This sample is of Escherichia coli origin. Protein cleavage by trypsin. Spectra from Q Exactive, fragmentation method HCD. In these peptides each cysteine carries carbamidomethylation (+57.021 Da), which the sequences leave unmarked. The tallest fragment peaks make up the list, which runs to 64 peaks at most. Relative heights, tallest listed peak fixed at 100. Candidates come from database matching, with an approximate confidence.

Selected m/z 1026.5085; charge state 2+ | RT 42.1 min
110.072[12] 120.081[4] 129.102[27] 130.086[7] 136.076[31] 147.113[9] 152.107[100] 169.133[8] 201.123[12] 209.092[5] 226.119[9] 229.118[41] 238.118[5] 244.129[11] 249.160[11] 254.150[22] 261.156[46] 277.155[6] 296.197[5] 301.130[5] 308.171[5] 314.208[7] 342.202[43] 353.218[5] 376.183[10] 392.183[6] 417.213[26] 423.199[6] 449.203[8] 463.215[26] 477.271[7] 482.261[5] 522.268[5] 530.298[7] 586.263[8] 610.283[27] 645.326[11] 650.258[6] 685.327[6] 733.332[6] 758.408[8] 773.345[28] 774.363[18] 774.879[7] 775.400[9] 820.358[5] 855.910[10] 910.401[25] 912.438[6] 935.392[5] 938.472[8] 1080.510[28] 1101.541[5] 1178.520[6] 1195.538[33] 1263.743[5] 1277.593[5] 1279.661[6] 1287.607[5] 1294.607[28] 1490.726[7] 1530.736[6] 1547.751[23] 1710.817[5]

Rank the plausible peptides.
{"LDLYGK[Crotonyl]VDGLHYFSDNK": "very strong"}

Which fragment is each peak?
{"110.07": "imm. H", "120.08": "imm. F", "129.10": "y1-H2O", "130.09": "y1-NH3", "136.08": "imm. Y", "147.11": "y1", "201.12": "a2", "229.12": "b2", "244.13": "y2-NH3", "249.16": "internal LY-CO", "254.15": "internal GK[Crotonyl]", "261.16": "y2", "277.16": "internal LY", "296.20": "internal K[Crotonyl]V", "301.13": "internal HY", "308.17": "internal GLH", "314.21": "a3", "342.20": "b3", "353.22": "internal GK[Crotonyl]V", "376.18": "y3", "392.18": "internal DLY", "417.21": "internal YGK[Crotonyl]", "423.20": "internal DGLH", "449.20": "internal DLYG", "463.22": "y4", "530.30": "internal LYGK[Crotonyl]", "610.28": "y5", "758.41": "b6", "773.35": "y6", "855.91": "y14++", "910.40": "y7", "1080.51": "y9", "1178.52": "y10-NH3", "1195.54": "y10", "1279.66": "b11", "1294.61": "y11", "1490.73": "y12", "1547.75": "y13", "1710.82": "y14"}